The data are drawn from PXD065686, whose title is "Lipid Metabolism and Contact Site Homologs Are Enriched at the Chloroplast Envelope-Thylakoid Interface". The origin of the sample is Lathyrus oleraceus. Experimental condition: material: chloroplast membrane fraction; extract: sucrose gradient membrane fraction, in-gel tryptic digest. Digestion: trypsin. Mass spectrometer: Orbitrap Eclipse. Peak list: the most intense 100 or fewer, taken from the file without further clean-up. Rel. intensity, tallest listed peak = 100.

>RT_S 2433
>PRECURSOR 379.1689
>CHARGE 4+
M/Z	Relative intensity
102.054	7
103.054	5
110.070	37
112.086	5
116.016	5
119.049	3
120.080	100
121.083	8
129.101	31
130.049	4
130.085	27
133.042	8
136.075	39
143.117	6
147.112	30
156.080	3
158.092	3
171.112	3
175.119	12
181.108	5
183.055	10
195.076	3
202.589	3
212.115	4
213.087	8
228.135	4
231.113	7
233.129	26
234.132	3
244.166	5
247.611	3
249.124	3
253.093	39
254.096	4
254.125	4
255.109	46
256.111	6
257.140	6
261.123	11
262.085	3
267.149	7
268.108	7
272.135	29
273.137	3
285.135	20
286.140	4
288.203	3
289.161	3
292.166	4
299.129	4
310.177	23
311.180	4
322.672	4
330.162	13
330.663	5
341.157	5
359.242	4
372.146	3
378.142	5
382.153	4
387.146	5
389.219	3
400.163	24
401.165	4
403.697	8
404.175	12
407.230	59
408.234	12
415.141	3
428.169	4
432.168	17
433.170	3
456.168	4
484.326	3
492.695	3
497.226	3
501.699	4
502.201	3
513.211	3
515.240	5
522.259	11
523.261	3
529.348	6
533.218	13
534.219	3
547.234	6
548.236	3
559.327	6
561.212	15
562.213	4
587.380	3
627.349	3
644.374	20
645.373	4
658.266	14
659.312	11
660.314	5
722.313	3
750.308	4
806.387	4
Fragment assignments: 102.05: immonium E | 110.07: immonium H | 112.09: immonium R-NH3 | 120.08: immonium F | 121.08: immonium F isotope | 129.10: y1-H2O | 130.09: y1-NH3 | 133.04: immonium C(cam) | 136.08: immonium Y | 147.11: y1 | 213.09: internal DP | 233.13: internal PY-CO | 234.13: internal PY-CO isotope | 253.09: internal HD | 254.10: internal HD isotope | 254.13: b2-H2O | 255.11: b2-NH3 | 256.11: b2-NH3 isotope | 257.14: internal FH-CO | 261.12: internal PY | 272.14: b2 | 273.14: b2 isotope | 285.14: internal FH | 286.14: internal FH isotope | 292.17: y2-H2O | 310.18: y2 | 311.18: y2 isotope | 330.16: y5^2 | 330.66: y5^2 isotope | 389.22: y3-H2O | 400.16: internal FHD | 401.17: internal FHD isotope | 403.70: y6^2 | 404.18: a3 | 407.23: y3 | 408.23: y3 isotope | 415.14: b3-NH3 | 432.17: b3 | 433.17: b3 isotope | 513.21: internal HDPY | 522.26: y4 | 523.26: y4 isotope | 533.22: a4 | 534.22: a4 isotope | 547.23: internal FFHD | 548.24: internal FFHD isotope | 561.21: b4 | 562.21: b4 isotope | 659.31: y5 | 660.31: y5 isotope | 806.39: y6
Match: DRC[Carbamidomethyl]EFFHDPYK [99%]
Modifications: carbamidomethylation on C3; Molecular formula: C68H92N18O20S; Monoisotopic mass: 1512.6456 Da; Precursor mass error: +0.6 ppm; Bond coverage: 9 of 10; Protein: Single-stranded DNA-binding protein WHY1, chloroplastic (KIW84_043919, A0A9D4XJA7); Organism: Pisum sativum; Measured neutral mass: 1512.646 Da; Order not shown by the fragments: D1-R2